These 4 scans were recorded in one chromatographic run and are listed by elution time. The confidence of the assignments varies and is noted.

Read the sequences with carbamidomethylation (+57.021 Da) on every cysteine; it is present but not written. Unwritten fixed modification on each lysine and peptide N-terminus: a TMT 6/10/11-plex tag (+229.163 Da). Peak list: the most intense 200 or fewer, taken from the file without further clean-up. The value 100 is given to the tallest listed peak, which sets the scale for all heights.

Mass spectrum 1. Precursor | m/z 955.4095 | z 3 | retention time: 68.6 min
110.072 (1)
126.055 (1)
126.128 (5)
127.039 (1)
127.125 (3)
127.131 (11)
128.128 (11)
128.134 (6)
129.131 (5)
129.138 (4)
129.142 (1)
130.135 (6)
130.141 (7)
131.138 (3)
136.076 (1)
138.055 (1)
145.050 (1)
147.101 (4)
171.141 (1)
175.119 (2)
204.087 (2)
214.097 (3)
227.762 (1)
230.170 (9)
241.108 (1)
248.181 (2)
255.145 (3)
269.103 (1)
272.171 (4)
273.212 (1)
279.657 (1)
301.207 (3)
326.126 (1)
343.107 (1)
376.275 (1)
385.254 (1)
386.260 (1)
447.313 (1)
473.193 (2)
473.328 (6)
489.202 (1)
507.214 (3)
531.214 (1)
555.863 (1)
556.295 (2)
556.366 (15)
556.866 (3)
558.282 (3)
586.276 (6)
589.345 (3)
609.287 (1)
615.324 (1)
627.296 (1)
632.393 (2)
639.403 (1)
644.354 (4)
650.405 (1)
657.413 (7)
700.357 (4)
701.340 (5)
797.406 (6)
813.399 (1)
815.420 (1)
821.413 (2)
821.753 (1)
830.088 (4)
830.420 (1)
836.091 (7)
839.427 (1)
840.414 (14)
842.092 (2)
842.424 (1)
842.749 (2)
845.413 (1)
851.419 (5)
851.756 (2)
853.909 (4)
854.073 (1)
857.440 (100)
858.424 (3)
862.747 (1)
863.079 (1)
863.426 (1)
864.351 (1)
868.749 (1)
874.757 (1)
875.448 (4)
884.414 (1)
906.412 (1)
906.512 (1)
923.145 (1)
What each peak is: 376.28 is y1 +K, 473.33 is y2 +P, 657.41 is y4 +PS, 556.37 is y6(2+) +PK, 301.21 is b1 +A, 272.17 is y3-NH3(2+), 639.40 is y4-H2O, 556.30 is b4-CH4SO, 273.21 is a1, 230.17 is cleaved tag, 126.13 is reporter, 127.13 is reporter, 127.13 is reporter, 128.13 is reporter, 128.13 is reporter, 129.13 is reporter, 129.14 is reporter, 129.14 is reporter, 130.14 is reporter, 130.14 is reporter, 131.14 is reporter, 556.87 is y6(2+) 13C
Top candidate: AM(+15.99)GDEDS(+79.97)GDS(+79.97)DTS(+79.97)PKPSPK (very low, 35%) or AM(+15.99)GDEDS(+79.97)GDSDT(+79.97)S(+79.97)PKPSPK (very low, 15%) or AM(+15.99)GDEDSGDS(+79.97)DT(+79.97)S(+79.97)PKPSPK (very low, 10%)
Localization is not certain.

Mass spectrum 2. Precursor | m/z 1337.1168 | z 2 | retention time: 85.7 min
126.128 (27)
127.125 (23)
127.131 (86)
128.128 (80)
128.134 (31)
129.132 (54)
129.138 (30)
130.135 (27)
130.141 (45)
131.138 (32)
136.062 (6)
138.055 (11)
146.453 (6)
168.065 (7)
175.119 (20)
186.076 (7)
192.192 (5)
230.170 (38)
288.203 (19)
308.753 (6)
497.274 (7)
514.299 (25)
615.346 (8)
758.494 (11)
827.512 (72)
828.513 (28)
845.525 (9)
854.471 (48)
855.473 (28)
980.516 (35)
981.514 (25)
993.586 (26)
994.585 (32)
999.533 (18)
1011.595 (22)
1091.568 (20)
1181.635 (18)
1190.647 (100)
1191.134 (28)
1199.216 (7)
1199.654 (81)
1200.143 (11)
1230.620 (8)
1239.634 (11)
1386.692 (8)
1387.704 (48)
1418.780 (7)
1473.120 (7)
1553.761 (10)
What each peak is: 175.12 is y1 +R, 288.20 is y2 +I, 514.30 is y4 +PE, 615.35 is y5 +T, 854.47 is y8 +PAA, 758.49 is b3 +GNK, 497.27 is y4-NH3, 980.52 is y10-H3PO4, 1386.69 is y14-H3PO4, 827.51 is b4-H3PO4, 1091.57 is b6-H3PO4, 230.17 is cleaved tag, 126.13 is reporter, 127.13 is reporter, 127.13 is reporter, 128.13 is reporter, 128.13 is reporter, 129.13 is reporter, 129.14 is reporter, 130.14 is reporter, 130.14 is reporter, 131.14 is reporter, 828.51 is b4-H3PO4 13C, 855.47 is y8 13C, 981.51 is y10-H3PO4 13C
Top candidate: GNKS(+79.97)PS(+79.97)PPPDGS(+79.97)PAATPEIR (medium, 80%)

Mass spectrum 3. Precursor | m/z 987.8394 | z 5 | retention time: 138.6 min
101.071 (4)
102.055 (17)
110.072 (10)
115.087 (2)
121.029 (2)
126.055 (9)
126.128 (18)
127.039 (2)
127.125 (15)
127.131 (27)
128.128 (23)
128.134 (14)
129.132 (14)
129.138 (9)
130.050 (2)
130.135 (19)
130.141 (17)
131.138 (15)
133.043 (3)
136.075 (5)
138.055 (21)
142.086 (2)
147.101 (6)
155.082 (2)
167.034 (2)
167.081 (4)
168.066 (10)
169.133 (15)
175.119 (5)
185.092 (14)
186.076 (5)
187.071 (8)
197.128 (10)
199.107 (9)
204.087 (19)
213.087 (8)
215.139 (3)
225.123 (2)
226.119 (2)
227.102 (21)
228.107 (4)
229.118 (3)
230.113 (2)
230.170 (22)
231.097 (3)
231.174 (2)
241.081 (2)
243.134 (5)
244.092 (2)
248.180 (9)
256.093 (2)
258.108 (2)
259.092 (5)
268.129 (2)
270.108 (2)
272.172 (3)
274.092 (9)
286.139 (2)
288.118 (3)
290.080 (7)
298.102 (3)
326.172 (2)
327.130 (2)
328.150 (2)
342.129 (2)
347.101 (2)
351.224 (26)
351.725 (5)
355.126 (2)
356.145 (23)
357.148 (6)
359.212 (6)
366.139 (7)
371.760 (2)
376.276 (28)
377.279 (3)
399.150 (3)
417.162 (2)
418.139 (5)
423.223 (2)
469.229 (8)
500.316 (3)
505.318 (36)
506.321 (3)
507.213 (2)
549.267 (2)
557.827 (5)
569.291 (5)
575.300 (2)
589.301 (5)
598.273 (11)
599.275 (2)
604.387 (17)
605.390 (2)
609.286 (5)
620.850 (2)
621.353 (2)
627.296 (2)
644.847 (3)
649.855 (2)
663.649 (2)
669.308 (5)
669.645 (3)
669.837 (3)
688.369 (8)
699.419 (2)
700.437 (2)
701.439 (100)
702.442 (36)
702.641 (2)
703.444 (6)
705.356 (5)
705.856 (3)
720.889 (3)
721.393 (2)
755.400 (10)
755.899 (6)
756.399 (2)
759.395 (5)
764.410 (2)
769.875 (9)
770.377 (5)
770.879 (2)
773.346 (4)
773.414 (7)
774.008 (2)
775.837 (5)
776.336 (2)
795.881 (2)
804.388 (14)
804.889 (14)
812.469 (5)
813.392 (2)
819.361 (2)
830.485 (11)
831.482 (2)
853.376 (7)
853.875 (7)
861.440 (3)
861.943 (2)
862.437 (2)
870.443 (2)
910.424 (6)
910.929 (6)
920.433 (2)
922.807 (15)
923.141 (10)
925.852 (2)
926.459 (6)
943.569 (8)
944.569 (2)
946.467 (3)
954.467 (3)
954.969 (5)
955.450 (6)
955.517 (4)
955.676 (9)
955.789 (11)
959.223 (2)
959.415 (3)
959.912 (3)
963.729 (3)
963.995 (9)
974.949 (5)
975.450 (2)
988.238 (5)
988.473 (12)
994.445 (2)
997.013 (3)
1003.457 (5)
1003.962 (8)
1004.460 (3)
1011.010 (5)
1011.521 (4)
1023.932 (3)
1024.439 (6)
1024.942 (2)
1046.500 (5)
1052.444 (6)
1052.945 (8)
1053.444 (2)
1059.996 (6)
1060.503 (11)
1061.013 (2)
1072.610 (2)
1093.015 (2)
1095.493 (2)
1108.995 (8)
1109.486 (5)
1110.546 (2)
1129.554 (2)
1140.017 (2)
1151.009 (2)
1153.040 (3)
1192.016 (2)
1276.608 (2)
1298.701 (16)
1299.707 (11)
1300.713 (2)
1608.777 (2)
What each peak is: 376.28 is y1 +K, 505.32 is y2 +E, 604.39 is y3 +V, 701.44 is y4 +P, 351.22 is y4(2+), 830.49 is y5 +E, 943.57 is y6 +L, 1072.61 is y7 +E, 1298.70 is y9 +PE, 649.86 is y9(2+), 764.41 is y11(2+) +QT, 359.21 is b1 +E, 589.30 is b3 +TE, 688.37 is b4 +V, 812.47 is y5-H2O, 755.40 is y11-H2O(2+), 1151.01 is y18-NH3(2+), 557.83 is b6-H3PO4(2+), 669.84 is b8-H3PO4(2+), 705.36 is b9-H3PO4(2+), 769.88 is b10-H3PO4(2+), 853.38 is b11-H3PO4(2+), 959.42 is b13-H3PO4(2+), 1023.93 is b14-H3PO4(2+), 1052.44 is b15-H3PO4(2+), 1109.00 is b16-H3PO4(2+), 244.09 is internal GEG, 270.11 is internal TEG-H2O, 288.12 is internal TEG, 326.17 is internal EPV, 328.15 is internal TPE, 342.13 is internal PDE, 347.10 is internal GEC, 356.15 is internal PEE, 399.15 is internal PDEG, 417.16 is internal TEGE, 418.14 is internal CEQ, 469.23 is internal PEEL, 598.27 is internal PEELE, 101.07 is immonium Q, 102.06 is immonium E, 133.04 is immonium C(cam), 230.17 is cleaved tag, 126.13 is reporter, 127.13 is reporter, 127.13 is reporter, 128.13 is reporter, 128.13 is reporter, 129.13 is reporter, 129.14 is reporter, 130.14 is reporter, 130.14 is reporter, 131.14 is reporter, 231.17 is cleaved tag 13C, 351.73 is y4(2+) 13C, 357.15 is internal PEE 13C, 377.28 is y1 13C, 506.32 is y2 13C, 599.28 is internal PEELE 13C, 605.39 is y3 13C, 702.44 is y4 13C, 703.44 is y4 13C2, 705.86 is b9-H3PO4(2+) 13C, 755.90 is y11-H2O(2+) 13C, 756.40 is y11-H2O(2+) 13C2, 770.38 is b10-H3PO4(2+) 13C, 770.88 is b10-H3PO4(2+) 13C2, 831.48 is y5 13C, 853.88 is b11-H3PO4(2+) 13C, 944.57 is y6 13C, 959.91 is b13-H3PO4(2+) 13C, 1024.44 is b14-H3PO4(2+) 13C, 1024.94 is b14-H3PO4(2+) 13C2, 1052.95 is b15-H3PO4(2+) 13C, 1053.44 is b15-H3PO4(2+) 13C2, 1299.71 is y9 13C, 1300.71 is y9 13C2
Top candidate: ETEVS(+79.97)KGS(+79.97)AES(+79.97)PDEGITTTEGEGECEQTPEELEPVEK (high, 98%)
Calculated monoisotopic mass: 4934.1363 Da

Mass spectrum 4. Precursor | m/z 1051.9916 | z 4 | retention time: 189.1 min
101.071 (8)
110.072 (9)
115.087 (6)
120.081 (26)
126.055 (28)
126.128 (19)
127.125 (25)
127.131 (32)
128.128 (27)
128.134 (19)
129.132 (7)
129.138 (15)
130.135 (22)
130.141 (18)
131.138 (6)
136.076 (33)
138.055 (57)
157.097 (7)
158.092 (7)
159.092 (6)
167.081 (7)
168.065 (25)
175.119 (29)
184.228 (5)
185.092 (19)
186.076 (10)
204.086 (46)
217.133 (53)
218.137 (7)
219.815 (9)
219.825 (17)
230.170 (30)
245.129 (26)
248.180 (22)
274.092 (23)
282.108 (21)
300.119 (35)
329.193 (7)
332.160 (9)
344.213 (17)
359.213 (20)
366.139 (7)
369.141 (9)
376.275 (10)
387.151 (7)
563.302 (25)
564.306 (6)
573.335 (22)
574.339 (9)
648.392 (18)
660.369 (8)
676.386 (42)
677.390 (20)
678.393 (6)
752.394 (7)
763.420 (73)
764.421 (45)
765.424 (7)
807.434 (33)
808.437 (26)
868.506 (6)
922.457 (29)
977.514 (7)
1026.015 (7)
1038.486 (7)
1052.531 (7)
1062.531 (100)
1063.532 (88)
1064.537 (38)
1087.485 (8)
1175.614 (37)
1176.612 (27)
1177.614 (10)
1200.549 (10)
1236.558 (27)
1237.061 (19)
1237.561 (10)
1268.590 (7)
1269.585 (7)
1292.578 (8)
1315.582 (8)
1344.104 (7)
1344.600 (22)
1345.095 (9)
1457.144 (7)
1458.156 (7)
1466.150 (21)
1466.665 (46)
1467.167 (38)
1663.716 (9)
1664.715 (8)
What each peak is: 175.12 is y1 +R, 573.34 is y5, 660.37 is y6 +S, 807.43 is y7 +F, 922.46 is y8 +D, 1200.55 is y10 +YD, 1315.58 is y11 +D, 359.21 is b1 +E, 563.30 is b3 +FG, 676.39 is b4 +I, 763.42 is b5 +S, 1062.53 is b8 +PSD, 1175.61 is b9 +I, 158.09 is y1-NH3, 1663.72 is y30-NH3(2+), 648.39 is a4, 157.10 is internal SP-CO, 167.08 is internal SP-H2O, 185.09 is internal SP, 217.13 is internal PF-CO, 245.13 is internal PF, 282.11 is internal PSD-H2O, 300.12 is internal PSD, 332.16 is internal PFS, 387.15 is internal SPSD, 101.07 is immonium Q, 120.08 is immonium F, 136.08 is immonium Y, 230.17 is cleaved tag, 126.13 is reporter, 127.13 is reporter, 127.13 is reporter, 128.13 is reporter, 128.13 is reporter, 129.13 is reporter, 129.14 is reporter, 130.14 is reporter, 130.14 is reporter, 131.14 is reporter, 218.14 is internal PF-CO 13C, 564.31 is b3 13C, 574.34 is y5 13C, 677.39 is b4 13C, 678.39 is b4 13C2, 764.42 is b5 13C, 765.42 is b5 13C2, 808.44 is y7 13C, 1063.53 is b8 13C, 1064.54 is b8 13C2, 1176.61 is b9 13C, 1177.61 is b9 13C2
Top candidate: EFGISPSDIPFSQGGGSRPDLS(+79.97)PSYDYDDFSPSITR via the M+2 peak (very low, 30%) or EFGISPSDIPFSQGGGSRPDLSPSY(+79.97)DYDDFSPSITR via the M+2 peak (very low, 20%) or EFGISPSDIPFS(+79.97)QGGGSRPDLSPSYDYDDFSPSITR via the M+2 peak (very low, 10%) or EFGISPSDIPFSQGGGS(+79.97)RPDLSPSYDYDDFSPSITR via the M+2 peak (very low, 10%)
Localization is not certain.

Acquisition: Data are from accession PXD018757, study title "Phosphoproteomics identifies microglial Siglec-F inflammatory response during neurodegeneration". Sample source (organism): Mus musculus. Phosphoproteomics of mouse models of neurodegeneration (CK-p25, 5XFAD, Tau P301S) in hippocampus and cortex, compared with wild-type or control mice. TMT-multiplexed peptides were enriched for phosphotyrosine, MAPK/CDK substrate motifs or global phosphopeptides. The sample: method: TMT labelled, phosphopeptide enrichment, LC-MS/MS. Peptides were produced with trypsin as the protease. Fragmentation used: HCD.